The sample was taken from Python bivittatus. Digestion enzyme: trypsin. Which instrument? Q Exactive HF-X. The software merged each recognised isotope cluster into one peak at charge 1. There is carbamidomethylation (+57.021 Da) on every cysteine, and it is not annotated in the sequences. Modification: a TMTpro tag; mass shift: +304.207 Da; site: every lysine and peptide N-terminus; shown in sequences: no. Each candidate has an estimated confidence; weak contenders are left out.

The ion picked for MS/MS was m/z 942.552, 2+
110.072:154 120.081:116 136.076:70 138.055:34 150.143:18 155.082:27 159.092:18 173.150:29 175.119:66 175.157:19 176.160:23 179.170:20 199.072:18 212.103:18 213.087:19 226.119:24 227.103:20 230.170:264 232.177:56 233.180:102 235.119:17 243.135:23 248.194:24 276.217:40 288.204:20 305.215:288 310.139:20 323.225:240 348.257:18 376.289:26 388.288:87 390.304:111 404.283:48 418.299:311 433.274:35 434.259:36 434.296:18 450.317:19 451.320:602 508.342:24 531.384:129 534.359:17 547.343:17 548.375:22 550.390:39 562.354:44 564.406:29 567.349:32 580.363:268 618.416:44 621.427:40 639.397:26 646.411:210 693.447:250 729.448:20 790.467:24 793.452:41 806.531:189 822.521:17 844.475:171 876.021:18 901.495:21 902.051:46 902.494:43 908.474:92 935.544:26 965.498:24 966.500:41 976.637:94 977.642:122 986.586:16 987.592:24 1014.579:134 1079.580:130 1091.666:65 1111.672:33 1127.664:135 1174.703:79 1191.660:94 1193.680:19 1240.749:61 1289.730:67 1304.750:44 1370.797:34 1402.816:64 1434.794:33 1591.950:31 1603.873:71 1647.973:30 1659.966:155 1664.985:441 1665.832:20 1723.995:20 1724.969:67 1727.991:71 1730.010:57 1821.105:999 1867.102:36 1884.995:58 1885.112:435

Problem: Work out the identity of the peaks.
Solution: 451.320 (y1+ +K) | 580.363 (y2+ +E) | 693.447 (y3+ +I) | 806.531 (y4+ +I) | 976.637 (y6+ +GI) | 1091.666 (y7+ +D) | 418.299 (b1+ +L) | 531.384 (b2+ +L) | 646.411 (b3+ +D) | 793.452 (b4+ +M(ox)) | 908.474 (b5+ +D) | 965.498 (b6+ +G) | 1191.660 (b8+ +II) | 1304.750 (b9+ +I) | 434.296 (y1-NH3+) | 562.354 (y2-H2O+) | 1174.703 (y8-CH4SO+) | 1289.730 (y9-CH4SO+) | 1402.816 (y10-CH4SO+) | 729.448 (b4-CH4SO+) | 844.475 (b5-CH4SO+) | 901.495 (b6-CH4SO+) | 1014.579 (b7-CH4SO+) | 1127.664 (b8-CH4SO+) | 1240.749 (b9-CH4SO+) | 390.304 (a1+) | 618.416 (a3+) | 305.215 (intact tag)

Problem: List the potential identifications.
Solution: {"LLDM(ox)DGIIIEK": 0.99}

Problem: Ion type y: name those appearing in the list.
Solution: y1, y2, y3, y4, y6 and y7.

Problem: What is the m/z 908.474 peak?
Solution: The ion observed at m/z 908.474 is b5+. It represents the first 5 residues (LLDMD), charge 1+.

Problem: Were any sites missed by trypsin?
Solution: The peptide contains none.